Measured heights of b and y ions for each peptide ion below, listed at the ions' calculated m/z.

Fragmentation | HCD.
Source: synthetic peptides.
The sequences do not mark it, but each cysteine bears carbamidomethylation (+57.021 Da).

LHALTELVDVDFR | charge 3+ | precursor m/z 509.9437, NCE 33
175.119	8	y1
251.150	12	b2
322.187	100	y2
333.184	1	b6^2
389.727	1	b7^2
435.271	9	b4
437.214	20	y3
536.283	24	y4
651.310	85	y5
665.362	46	b6
750.378	19	y6
778.446	28	b7
863.462	3	y7
992.541	2	b9

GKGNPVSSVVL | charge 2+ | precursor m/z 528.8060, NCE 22
132.102	33	y1
186.124	4	b2
231.170	47	y2
330.239	1	y3
357.188	8	b4
364.190	3	b8^2
413.725	37	b9^2
417.271	1	y4
463.259	57	b10^2
504.303	4	y5
553.309	10	b6
640.341	5	b7
700.424	7	y7
727.373	8	b8
826.442	100	b9
925.510	59	b10

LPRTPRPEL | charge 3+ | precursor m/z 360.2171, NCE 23
132.102	2	y1
361.227	1	b6^2
434.754	2	y7^2
474.275	28	b8^2
483.280	100	y8^2

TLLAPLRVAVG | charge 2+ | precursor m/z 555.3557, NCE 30
175.108	6	y2
215.139	80	b2
328.223	38	b3
356.229	29	y7^2
391.748	2	y8^2
399.260	8	b4
432.787	1	b8^2
468.305	1	b9^2
501.314	2	y5
614.398	3	y6
711.451	100	y7
782.488	54	y8
864.567	2	b8
895.572	63	y9
935.604	7	b9

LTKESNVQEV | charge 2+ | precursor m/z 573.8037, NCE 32
118.086	69	y1
215.139	33	b2
247.129	16	y2
337.179	27	b6^2
375.187	36	y3
386.714	27	b7^2
472.277	31	b4
673.352	100	b6
772.420	80	b7
900.479	53	b8
932.468	36	y8

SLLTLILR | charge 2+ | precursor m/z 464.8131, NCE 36
175.119	31	y1
201.123	52	b2
288.203	11	y2
314.207	3	b3
401.287	22	y3
415.255	2	b4
514.371	42	y4
615.419	98	y5
728.503	100	y6

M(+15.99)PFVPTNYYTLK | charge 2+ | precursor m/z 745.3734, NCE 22
147.113	3	y1
245.095	16	b2
260.197	2	y2
361.245	2	y3
392.164	17	b3
491.232	54	b4
500.261	29	y8^2
524.308	2	y4
623.329	2	y10^2
671.856	5	y11^2
902.462	2	y7
999.515	100	y8
1098.583	14	y9
1245.651	9	y10
1342.704	3	y11

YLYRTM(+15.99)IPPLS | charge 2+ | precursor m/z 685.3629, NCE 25
106.050	2	y1
277.155	7	b2
316.187	7	y3
413.239	100	y4
422.705	3	b6^2
479.247	6	b7^2
526.324	3	y5
527.773	34	b8^2
576.299	29	b9^2
596.319	2	b4
632.842	24	b10^2
844.402	4	b6
930.508	6	y8
957.486	78	b7
1054.539	4	b8
1093.571	7	y9

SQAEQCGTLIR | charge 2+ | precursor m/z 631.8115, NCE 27
175.119	18	y1
216.098	96	b2
287.135	34	b3
288.203	10	y2
401.287	10	y3
416.178	13	b4
424.226	5	y7^2
488.748	2	y8^2
502.335	5	y4
524.266	6	y9^2
544.236	5	b5
559.356	29	y5
588.296	4	y10^2
704.267	3	b6
719.387	46	y6
847.445	48	y7
862.336	1	b8
975.420	1	b9
976.488	45	y8
1047.525	100	y9
1088.504	1	b10

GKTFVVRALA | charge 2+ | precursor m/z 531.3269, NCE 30
186.124	91	b2
203.139	2	y2
287.171	18	b3
388.245	2	y7^2
394.742	3	b7^2
430.277	14	y4
434.240	6	b4
486.803	11	b9^2
502.816	5	y9^2
529.346	30	y5
533.308	5	b5
628.414	37	y6
632.377	2	b6
775.482	58	y7
788.478	3	b7
859.515	9	b8
876.530	100	y8

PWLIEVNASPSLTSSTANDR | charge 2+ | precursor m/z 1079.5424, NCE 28
175.119	9	y1
284.139	50	b2
397.223	66	b3
404.189	6	y3
475.226	6	y4
510.307	22	b4
639.350	41	b5
738.419	31	b6
750.338	9	y7
851.385	19	y8
852.461	12	b7
923.499	22	b8
1010.531	22	b9
1051.501	6	y10
1148.554	100	y11
1235.586	56	y12
1306.623	28	y13
1420.666	53	y14
1519.735	22	y15
1648.777	22	y16

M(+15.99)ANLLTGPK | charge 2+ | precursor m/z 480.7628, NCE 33
147.113	48	y1
219.080	40	b2
244.166	52	y2
301.187	87	y3
333.123	17	b3
402.235	100	y4
446.207	11	b4
515.319	60	y5
628.403	44	y6
742.446	89	y7
813.483	39	y8

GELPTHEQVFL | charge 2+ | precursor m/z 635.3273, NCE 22
132.102	9	y1
187.071	8	b2
279.170	63	y2
300.155	7	b3
378.239	3	y3
446.712	3	b8^2
485.753	9	y8^2
496.246	26	b9^2
542.295	6	y9^2
569.780	51	b10^2
635.340	100	y5
764.357	1	b7
892.416	15	b8
970.499	24	y8
991.484	98	b9
1083.583	3	y9
1138.553	17	b10